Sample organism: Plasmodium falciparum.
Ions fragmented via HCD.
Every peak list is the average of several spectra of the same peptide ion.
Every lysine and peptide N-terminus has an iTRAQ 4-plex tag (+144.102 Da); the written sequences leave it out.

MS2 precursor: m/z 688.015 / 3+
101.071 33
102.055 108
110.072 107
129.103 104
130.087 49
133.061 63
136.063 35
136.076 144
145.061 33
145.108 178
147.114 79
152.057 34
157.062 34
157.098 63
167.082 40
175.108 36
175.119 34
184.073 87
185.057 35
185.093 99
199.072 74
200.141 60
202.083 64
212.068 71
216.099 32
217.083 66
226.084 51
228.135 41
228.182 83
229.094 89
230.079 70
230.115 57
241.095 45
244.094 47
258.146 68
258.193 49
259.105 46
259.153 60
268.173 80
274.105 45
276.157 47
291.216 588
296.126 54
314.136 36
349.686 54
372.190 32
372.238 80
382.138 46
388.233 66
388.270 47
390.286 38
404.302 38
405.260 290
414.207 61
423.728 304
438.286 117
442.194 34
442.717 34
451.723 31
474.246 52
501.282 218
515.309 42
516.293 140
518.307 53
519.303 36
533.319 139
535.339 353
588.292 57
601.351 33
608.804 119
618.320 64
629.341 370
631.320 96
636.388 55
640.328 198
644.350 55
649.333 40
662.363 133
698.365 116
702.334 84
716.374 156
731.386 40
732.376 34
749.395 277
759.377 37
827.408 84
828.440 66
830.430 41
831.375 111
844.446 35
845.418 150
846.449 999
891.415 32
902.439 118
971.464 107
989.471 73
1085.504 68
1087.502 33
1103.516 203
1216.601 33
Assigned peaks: 291.216 is y1 | 405.260 is y2 | 533.319 is y3 | 662.363 is y4 | 749.395 is y5 | 846.449 is y6 | 423.728 is y6^2 | 258.193 is b1 | 372.238 is b2 | 501.282 is b3 | 629.341 is b4 | 716.374 is b5 | 845.418 is b6 | 902.439 is b7 | 989.471 is b8 | 1103.516 is b9 | 1216.601 is b10 | 388.233 is y2-17 | 515.309 is y3-18 | 516.293 is y3-17 | 644.350 is y4-18 | 731.386 is y5-18 | 828.440 is y6-18 | 698.365 is b5-18 | 827.408 is b6-18 | 971.464 is b8-18 | 1085.504 is b9-18 | 601.351 is a4 | 145.061 is int GS | 157.098 is int PS-28 | 167.082 is int PS-18 | 184.073 is int SN-18 | 185.093 is int PS | 199.072 is int SE-18 | 200.141 is int NL-28 | 202.083 is int SN | 216.099 is int QS | 217.083 is int SE | 226.084 is int NE-18 | 228.135 is int NL | 241.095 is int GSN-18 | 244.094 is int NE | 259.105 is int GSN | 274.105 is int SEG | 296.126 is int PSE-18 | 314.136 is int PSE | 372.190 is int GSNL | 442.194 is int PSEQ | 101.071 is imm. Q | 102.055 is imm. E | 145.108 is intact tag
Suggested sequence: INEQSEGSNLPSEQNK, probability 99%
Calculated mass: 2061.0218 Da | Intensity explained: 65% | Cleavages seen: 15 of 15